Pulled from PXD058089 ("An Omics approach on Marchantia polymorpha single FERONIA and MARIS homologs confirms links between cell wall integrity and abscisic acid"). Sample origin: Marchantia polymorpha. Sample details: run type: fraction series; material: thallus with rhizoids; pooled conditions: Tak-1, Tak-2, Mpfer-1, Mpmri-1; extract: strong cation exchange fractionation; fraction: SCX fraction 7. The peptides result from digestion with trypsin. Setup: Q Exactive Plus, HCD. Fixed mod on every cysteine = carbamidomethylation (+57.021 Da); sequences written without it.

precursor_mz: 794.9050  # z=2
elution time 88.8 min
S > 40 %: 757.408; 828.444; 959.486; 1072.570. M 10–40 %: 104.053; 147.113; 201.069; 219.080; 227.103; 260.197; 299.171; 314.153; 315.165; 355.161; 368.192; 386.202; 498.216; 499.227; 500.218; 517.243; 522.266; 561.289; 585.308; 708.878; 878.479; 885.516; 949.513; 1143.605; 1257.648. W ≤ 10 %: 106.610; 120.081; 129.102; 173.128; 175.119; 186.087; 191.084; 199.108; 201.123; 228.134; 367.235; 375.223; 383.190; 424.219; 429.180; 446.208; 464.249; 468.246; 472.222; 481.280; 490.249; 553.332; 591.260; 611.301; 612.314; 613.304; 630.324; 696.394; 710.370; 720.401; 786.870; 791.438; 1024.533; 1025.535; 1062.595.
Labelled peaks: {"y1 +K": 147.113, "y2 +L": 260.197, "y3 +D": 375.223, "y4 +D": 490.249, "y5 +A": 561.289, "y7 +PV": 757.408, "y8 +A": 828.444, "y9 +M": 959.486, "y10 +I": 1072.570, "y11 +A": 1143.605, "y12 +N": 1257.648, "b2 +MS": 219.080, "b4 +LN": 446.208, "b5 +A": 517.243, "b6 +I": 630.324, "y1-H2O": 129.102, "b2-H2O": 201.069, "b3-H2O": 314.153, "b4-NH3": 429.180, "b5-NH3": 500.218, "b6-H2O": 612.314, "b6-NH3": 613.304, "a2": 191.084, "SL-CO internal": 173.128, "NA internal": 186.087, "SL internal": 201.123, "LN internal": 228.134, "LNA internal": 299.171, "SLN internal": 315.165, "PVAD internal": 383.190, "SLNA internal": 386.202, "PVADD internal": 498.216, "PVADDL internal": 611.301, "M immonium": 104.053}
Best match: MSLNAIMAPVADDLK
Confidence in the match: firm
Modifications: none
Precursor error: -2.9 ppm
Share of listed intensity explained: 69%
Bonds covered: 12 of 14
Taxon: Marchantia polymorpha
Observed mass: 1587.795 Da